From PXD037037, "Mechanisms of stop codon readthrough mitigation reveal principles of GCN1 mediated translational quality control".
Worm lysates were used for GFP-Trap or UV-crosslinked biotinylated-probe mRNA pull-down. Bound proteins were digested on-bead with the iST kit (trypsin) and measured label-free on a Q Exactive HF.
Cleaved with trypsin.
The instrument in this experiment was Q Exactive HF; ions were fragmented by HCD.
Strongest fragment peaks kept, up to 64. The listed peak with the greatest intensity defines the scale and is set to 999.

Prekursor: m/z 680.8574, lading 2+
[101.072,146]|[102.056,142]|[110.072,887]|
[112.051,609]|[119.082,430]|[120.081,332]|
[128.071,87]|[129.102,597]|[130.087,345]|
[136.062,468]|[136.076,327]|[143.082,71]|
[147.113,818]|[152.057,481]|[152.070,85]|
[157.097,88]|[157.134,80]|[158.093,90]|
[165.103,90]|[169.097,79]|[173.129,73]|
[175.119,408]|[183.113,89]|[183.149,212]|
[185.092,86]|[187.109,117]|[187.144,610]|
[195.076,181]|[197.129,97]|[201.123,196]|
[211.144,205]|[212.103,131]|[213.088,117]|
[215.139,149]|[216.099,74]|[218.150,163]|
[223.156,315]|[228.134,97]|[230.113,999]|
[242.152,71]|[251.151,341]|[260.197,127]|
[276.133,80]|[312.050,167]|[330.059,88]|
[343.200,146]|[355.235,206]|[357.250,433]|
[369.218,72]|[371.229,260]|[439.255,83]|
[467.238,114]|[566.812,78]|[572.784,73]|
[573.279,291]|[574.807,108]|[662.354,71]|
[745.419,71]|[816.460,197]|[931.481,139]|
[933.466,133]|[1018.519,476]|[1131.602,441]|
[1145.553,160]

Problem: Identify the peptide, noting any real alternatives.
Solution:
1. TQLSDAEERLAK: 0.99

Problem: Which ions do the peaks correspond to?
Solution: 147.11: y1, 218.15: y2, 745.42: y6, 816.46: y7, 931.48: y8, 1018.52: y9, 1131.60: y10, 230.11: b2, 343.20: b3, 129.10: y1-H2O, 130.09: y1-NH3, 201.12: y2-NH3, 212.10: b2-H2O, 213.09: b2-NH3, 101.07: imm Q, 102.06: imm E

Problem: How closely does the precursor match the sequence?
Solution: Calc. m/z 680.8570, error +0.6 ppm.

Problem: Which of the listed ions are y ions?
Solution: y1, y2, y6, y7, y8, y9 and y10.